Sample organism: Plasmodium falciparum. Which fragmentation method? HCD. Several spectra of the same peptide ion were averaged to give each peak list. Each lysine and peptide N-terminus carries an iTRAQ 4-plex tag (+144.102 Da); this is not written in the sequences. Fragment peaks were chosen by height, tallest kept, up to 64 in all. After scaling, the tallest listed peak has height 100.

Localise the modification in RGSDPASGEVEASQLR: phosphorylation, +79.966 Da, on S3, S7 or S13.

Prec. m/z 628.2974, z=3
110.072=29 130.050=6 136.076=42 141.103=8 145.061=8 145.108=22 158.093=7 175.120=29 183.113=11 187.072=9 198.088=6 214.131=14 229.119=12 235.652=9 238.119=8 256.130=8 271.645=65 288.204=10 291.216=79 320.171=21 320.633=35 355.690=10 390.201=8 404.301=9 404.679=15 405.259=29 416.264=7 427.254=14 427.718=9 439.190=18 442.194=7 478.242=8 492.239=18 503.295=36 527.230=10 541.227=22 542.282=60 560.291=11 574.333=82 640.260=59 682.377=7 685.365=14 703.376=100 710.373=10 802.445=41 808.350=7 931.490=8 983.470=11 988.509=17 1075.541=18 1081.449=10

The assignment to S3 agrees with b4++ at 320.633, b4 at 640.260 and y10 at 1075.541, while the assignment to S7 does not. The signal assigned to y5 at 574.333, b4 at 640.260 and y6 at 703.376 is compatible with S3 and not with S13. S3 carries the modification: RGS[Phospho]DPASGEVEASQLR.

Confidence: high, 99%
Fragment assignments:
* 145.06 = int SG
* 145.11 = whole tag
* 158.09 = y1-NH3
* 175.12 = y1
* 187.07 = int GE
* 214.13 = b3-H3PO4++
* 229.12 = int EV
* 238.12 = int PAS-H2O
* 256.13 = int PAS
* 271.65 = b4-H3PO4++
* 288.20 = y2
* 320.17 = b5-H3PO4++
* 320.63 = b4++
* 355.69 = b6-H3PO4++
* 404.68 = b6++
* 416.26 = y3
* 427.25 = b3-H3PO4
* 427.72 = b8-H3PO4++
* 439.19 = b7-H2O++
* 442.19 = int PASGE
* 492.24 = b9-H3PO4++
* 503.30 = y4
* 541.23 = b9++
* 542.28 = b4-H3PO4
* 574.33 = y5
* 640.26 = b4
* 685.37 = y6-H2O
* 703.38 = y6
* 710.37 = b6-H3PO4
* 802.45 = y7
* 808.35 = b6
* 931.49 = y8
* 983.47 = b9-H3PO4
* 988.51 = y9
* 1075.54 = y10
* 1081.45 = b9